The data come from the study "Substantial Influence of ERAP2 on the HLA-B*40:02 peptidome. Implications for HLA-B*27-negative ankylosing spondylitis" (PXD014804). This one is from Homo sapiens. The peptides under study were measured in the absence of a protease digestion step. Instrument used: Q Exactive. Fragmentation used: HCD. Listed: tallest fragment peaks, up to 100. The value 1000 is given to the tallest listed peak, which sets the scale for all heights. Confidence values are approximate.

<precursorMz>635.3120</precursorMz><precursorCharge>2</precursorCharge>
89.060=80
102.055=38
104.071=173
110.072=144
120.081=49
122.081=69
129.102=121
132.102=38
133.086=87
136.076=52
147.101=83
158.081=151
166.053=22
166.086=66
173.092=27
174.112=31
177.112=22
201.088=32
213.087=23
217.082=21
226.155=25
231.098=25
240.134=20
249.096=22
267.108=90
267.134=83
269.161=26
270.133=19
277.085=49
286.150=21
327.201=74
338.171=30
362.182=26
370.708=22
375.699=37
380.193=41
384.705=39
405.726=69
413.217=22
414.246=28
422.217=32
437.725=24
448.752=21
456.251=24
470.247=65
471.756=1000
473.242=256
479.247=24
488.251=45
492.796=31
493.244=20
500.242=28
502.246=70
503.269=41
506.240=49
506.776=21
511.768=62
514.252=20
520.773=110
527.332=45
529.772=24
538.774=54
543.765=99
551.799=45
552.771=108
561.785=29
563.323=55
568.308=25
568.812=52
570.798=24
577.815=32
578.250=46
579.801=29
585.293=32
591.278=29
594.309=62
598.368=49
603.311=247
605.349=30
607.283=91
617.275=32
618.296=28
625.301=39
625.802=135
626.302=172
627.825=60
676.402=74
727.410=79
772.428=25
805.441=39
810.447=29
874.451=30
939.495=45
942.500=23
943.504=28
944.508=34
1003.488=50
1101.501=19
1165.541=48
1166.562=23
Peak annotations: 102.055 -> immonium E | 120.081 -> immonium F | 166.086 -> y1 | 267.134 -> y2 | 286.150 -> b2 | 414.246 -> b3 | 437.725 -> b7²⁺ | 493.244 -> b8-H2O²⁺ | 502.246 -> b8²⁺ | 527.332 -> b4 | 543.765 -> b9-H2O²⁺ | 552.771 -> b9²⁺ | 598.368 -> b5 | 603.311 -> parent-CH4SO²⁺ | 626.302 -> parent-H2O²⁺ | 727.410 -> b6 | 810.447 -> b7-CH4SO | 874.451 -> b7 | 939.495 -> b8-CH4SO | 1003.488 -> b8
Best match: REKLAEM(+15.99)ETF (confidence 99%)
Modified residues: oxidation on M7
Formula: C54H88N14O19S
Theoretical neutral mass: 1268.6071 Da
Share of listed intensity explained: 22%
Cleavages seen: 8 of 9
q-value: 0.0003
Taxon: Homo sapiens
Observed mass: 1268.609 Da
Residues the ladder does not order: R1-E2